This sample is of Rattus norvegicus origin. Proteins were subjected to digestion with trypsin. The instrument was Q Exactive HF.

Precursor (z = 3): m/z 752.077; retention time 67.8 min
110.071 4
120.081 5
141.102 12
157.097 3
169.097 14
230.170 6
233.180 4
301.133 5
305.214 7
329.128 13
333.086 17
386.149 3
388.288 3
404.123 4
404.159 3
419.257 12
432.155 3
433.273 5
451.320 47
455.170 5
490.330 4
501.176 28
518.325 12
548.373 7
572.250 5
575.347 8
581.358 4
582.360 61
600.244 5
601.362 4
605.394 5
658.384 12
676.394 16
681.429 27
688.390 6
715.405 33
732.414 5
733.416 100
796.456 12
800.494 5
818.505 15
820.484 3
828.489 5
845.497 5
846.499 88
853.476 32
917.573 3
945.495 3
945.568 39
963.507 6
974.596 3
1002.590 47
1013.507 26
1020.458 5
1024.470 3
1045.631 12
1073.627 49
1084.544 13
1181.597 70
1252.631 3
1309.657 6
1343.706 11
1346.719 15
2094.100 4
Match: (+304.21)-NVGTGLVGAPAC(+57.02)GDVMK(+304.21) (99%)
Modifications: a TMTpro tag on the N-terminus, carbamidomethylation on C12 and a TMTpro tag on K17
Molecular formula: C84[13C]14H166N22[15N]4O29S2
Theoretical neutral mass: 2253.2107 Da
Explained intensity: 87%
Bonds covered: 16 of 16
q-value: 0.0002
Observed mass: 2253.209 Da
Order not shown by the fragments: none
Ions assigned: int. AP-CO = 141.102, int. VG = 157.097, int. AP = 169.097, cleaved tag = 305.214, int. PAC(+57.02) = 329.128, int. C(+57.02)GD = 333.086, int. PAC(+57.02)G = 386.149, int. AC(+57.02)GD = 404.123, b1 = 419.257, int. C(+57.02)GDV = 432.155, y1 = 451.320, a2 = 490.330, int. PAC(+57.02)GD = 501.176, b2 = 518.325, b3 = 575.347, y2 = 582.360, int. PAC(+57.02)GDV = 600.244, b4-H2O = 658.384, b4 = 676.394, y3 = 681.429, b5-H2O = 715.405, b5 = 733.416, y4 = 796.456, a6 = 818.505, b6-H2O = 828.489, b6 = 846.499, y5 = 853.476, a7 = 917.573, b7 = 945.568, a8 = 974.596, b8 = 1002.590, y6 = 1013.507, a9 = 1045.631, b9 = 1073.627, y7 = 1084.544, y8 = 1181.597, y9 = 1252.631, y10 = 1309.657